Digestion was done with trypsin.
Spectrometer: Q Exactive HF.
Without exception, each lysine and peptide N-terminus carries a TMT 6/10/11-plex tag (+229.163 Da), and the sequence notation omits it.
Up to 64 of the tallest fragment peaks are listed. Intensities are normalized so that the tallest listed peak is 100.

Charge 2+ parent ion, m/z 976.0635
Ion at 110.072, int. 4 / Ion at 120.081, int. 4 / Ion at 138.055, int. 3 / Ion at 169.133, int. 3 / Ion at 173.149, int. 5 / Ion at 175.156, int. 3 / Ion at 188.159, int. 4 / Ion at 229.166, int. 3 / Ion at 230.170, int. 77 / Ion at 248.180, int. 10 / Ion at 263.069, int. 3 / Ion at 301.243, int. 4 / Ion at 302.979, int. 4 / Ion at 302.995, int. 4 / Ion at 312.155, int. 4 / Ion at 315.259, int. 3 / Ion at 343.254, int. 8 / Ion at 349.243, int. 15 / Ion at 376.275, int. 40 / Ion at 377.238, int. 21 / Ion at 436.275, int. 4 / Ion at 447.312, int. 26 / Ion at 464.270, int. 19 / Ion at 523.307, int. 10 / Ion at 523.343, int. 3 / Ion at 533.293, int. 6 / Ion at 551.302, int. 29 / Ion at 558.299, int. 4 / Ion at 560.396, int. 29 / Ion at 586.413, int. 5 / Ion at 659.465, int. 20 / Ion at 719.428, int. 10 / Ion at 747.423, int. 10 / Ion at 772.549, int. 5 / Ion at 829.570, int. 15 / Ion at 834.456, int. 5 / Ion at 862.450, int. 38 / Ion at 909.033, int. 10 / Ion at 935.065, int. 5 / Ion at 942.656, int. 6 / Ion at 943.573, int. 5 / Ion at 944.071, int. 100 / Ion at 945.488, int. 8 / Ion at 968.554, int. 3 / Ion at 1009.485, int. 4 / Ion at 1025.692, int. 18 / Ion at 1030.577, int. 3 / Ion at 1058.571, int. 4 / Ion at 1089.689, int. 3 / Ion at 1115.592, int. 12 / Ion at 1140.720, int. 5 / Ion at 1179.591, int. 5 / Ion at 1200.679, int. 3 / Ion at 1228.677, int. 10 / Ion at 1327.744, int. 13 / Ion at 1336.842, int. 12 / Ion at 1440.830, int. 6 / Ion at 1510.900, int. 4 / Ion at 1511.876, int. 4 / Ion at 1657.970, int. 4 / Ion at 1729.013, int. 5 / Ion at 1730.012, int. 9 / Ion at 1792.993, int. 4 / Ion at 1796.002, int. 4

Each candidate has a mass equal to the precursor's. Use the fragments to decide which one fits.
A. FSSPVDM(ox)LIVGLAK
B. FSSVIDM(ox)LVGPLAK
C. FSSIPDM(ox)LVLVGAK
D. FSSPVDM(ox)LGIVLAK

D
Ion matches (b and y): 12 for A, 6 for B, 5 for C and 15 for D.

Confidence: 99%
Assignments: y1 376.28; y2 447.31; y3 560.40; y4 659.47; y5 772.55; y6 829.57; y7 942.66; y8 1089.69; b1 377.24; b2 464.27; b3 551.30; b5 747.42; b6 862.45; b7 1009.49; b9 1179.59; y8-CH4SO 1025.69; y9-CH4SO 1140.72; y11-CH4SO 1336.84; y13-CH4SO 1510.90; b3-H2O 533.29; b7-CH4SO 945.49; b8-CH4SO 1058.57; b9-CH4SO 1115.59; b10-CH4SO 1228.68; b11-CH4SO 1327.74; b12-CH4SO 1440.83; a1 349.24; a2 436.28; a3 523.31; a5 719.43; a6 834.46; precursor-CH4SO 2+ 944.07; int. DM(ox) 263.07; int. PVD 312.16; immonium F 120.08; whole tag 230.17